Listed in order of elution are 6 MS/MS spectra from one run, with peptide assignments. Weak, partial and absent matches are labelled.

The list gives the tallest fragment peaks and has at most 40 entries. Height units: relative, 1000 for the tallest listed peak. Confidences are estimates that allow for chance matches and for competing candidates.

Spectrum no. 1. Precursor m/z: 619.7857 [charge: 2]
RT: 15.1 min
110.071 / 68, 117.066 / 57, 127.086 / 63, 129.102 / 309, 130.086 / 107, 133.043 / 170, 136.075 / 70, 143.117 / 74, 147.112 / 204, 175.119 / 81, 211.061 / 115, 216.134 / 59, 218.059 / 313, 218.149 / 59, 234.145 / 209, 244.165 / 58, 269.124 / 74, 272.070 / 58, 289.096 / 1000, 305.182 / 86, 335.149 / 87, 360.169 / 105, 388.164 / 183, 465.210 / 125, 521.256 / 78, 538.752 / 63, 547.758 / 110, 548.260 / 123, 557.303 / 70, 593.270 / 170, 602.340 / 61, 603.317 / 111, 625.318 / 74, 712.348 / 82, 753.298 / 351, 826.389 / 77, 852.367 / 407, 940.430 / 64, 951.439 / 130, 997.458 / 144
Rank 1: SGPGNNSYEVSK [0.99]
Precursor mass error: -0.5 ppm | Intensity explained: 31% | Protein match: GRIP and coiled-coil domain-containing protein 2-like (LOC116301995, A0A6P8IJG5)
Peaks accounted for: 117.07 = a2 | 129.10 = y1-H2O | 130.09 = y1-NH3 | 136.08 = imm Y | 147.11 = y1 | 216.13 = y2-H2O | 234.15 = y2 | 269.12 = PGN internal | 538.75 = y10-H2O++ | 547.76 = y10++ | 548.26 = y10++ isotope | 625.32 = y5 | 712.35 = y6 | 826.39 = y7 | 940.43 = y8 | 997.46 = y9

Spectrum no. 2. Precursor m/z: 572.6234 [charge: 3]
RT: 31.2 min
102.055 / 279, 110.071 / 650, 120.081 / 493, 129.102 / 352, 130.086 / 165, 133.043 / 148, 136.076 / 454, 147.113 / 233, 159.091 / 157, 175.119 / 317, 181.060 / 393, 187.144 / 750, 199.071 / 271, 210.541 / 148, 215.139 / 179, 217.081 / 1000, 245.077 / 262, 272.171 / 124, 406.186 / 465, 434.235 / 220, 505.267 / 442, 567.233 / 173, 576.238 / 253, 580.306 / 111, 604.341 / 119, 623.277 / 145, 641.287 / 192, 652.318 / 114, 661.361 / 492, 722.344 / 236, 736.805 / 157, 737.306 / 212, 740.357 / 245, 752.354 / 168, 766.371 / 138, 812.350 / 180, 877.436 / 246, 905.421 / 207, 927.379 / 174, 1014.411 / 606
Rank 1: no confident match

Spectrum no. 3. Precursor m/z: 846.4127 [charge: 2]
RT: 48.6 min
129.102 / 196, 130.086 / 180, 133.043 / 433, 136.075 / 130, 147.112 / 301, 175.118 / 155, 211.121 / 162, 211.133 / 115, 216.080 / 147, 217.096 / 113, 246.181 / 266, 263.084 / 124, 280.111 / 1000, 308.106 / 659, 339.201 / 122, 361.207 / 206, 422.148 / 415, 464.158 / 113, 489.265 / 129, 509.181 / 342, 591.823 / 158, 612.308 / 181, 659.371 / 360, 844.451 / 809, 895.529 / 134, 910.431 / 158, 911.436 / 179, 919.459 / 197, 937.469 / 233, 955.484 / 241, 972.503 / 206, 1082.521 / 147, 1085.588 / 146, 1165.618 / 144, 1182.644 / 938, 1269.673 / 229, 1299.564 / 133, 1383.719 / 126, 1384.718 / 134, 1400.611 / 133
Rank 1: C(+57.02)FNSPLQGQGLQDVK via the M+1 peak [0.99]
Intensity explained: 75% | Protein match: Mitochondrial Rho GTPase (LOC116303412, A0A6P8IPL1)
Peaks accounted for: 129.10 = y1-H2O | 130.09 = y1-NH3 | 133.04 = a1 | 147.11 = y1 | 246.18 = y2 | 280.11 = a2 | 308.11 = b2 | 339.20 = PLQ internal | 361.21 = y3 | 422.15 = b3 | 489.27 = y4 | 509.18 = b4 | 591.82 = y11++ | 659.37 = y6 | 844.45 = y8 | 955.48 = y9-NH3 | 972.50 = y9 | 1085.59 = y10 | 1165.62 = y11-NH3 | 1182.64 = y11 | 1269.67 = y12 | 1383.72 = y13 | 1384.72 = y13 isotope

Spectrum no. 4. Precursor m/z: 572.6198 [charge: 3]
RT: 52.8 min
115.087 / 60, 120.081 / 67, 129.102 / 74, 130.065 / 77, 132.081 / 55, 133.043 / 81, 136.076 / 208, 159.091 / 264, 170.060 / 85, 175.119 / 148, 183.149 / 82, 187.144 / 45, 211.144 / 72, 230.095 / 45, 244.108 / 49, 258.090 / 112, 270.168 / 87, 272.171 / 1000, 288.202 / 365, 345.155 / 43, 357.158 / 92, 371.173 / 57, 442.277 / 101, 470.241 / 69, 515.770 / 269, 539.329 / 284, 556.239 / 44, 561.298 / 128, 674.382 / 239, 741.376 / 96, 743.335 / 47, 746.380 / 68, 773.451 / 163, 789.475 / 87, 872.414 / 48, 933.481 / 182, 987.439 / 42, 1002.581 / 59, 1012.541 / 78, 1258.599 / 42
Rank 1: WGTLDMPSEALKDPR [0.90]
Precursor mass error: +1.6 ppm | Intensity explained: 31% | Protein match: Anoctamin (LOC116299980, A0A6P8I7M1)
Peaks accounted for: 159.09 = imm W | 175.12 = y1 | 244.11 = b2 | 272.17 = y2 | 345.16 = b3 | 1012.54 = y9 | 1258.60 = y11

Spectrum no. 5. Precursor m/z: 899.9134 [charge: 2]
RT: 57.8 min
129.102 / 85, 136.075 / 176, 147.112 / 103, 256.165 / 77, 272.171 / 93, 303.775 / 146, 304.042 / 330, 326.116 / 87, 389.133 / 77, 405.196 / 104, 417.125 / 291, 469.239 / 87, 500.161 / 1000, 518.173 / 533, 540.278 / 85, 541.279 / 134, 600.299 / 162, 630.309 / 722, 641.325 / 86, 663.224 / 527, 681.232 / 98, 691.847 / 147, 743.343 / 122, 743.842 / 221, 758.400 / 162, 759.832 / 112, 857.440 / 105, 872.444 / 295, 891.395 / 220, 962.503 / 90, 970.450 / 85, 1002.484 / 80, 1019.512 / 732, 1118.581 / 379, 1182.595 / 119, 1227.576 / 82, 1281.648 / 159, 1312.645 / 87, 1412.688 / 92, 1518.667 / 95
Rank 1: C(+39.99)C(+57.02)LTYVFNKPQEEK [0.90]
Precursor mass error: +3.1 ppm | Intensity explained: 75% | Protein match: Ubiquitin-ribosomal protein eS31 fusion protein (LOC116302103, A0A6P8IJS6)
Peaks accounted for: 129.10 = y1-H2O | 136.08 = imm Y | 147.11 = y1 | 304.04 = b2 | 389.13 = a3 | 405.20 = y3 | 417.13 = b3 | 500.16 = b4-H2O | 518.17 = b4 | 630.31 = y5 | 641.33 = y10++ | 663.22 = b5-H2O | 681.23 = b5 | 691.85 = y11++ | 758.40 = y6 | 872.44 = y7 | 891.40 = parent-NH3++ | 1002.48 = y8-NH3 | 1019.51 = y8 | 1118.58 = y9 | 1281.65 = y10

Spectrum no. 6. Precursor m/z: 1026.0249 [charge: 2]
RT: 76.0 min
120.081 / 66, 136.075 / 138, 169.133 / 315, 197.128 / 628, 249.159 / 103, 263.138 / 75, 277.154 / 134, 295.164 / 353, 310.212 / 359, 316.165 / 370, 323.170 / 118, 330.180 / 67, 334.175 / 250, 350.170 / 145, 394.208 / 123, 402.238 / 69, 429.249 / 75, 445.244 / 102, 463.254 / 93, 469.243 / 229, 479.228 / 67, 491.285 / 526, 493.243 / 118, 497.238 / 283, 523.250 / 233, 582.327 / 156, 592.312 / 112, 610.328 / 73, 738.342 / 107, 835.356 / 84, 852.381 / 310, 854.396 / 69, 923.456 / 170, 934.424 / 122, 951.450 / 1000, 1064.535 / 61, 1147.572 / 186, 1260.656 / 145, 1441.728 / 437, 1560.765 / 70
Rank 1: FSVYIPPQAESQNVPVLY [0.90]
Precursor mass error: -2.9 ppm | Intensity explained: 50% | Protein match: S-formylglutathione hydrolase (LOC116303122, A0A6P8IPS6)
Peaks accounted for: 120.08 = imm F | 136.08 = imm Y | 277.15 = y2-H2O | 295.16 = y2 | 310.21 = PVL internal | 316.17 = b3-H2O | 323.17 = PPQ internal | 334.18 = b3 | 350.17 = SVY internal | 394.21 = PPQA internal | 463.25 = SVYI internal | 469.24 = a4 | 479.23 = b4-H2O | 491.29 = y4 | 497.24 = b4 | 523.25 = PPQAE internal | 592.31 = b5-H2O | 1441.73 = y13 | 1560.77 = b14

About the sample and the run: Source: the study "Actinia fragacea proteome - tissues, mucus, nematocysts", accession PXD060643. This one is from Actinia fragacea. Conditions of this sample: material: nematocysts; extract: SDT buffer protein extract, trypsin digest. Enzyme used for proteolysis: trypsin. The instrument in this experiment was Q Exactive HF.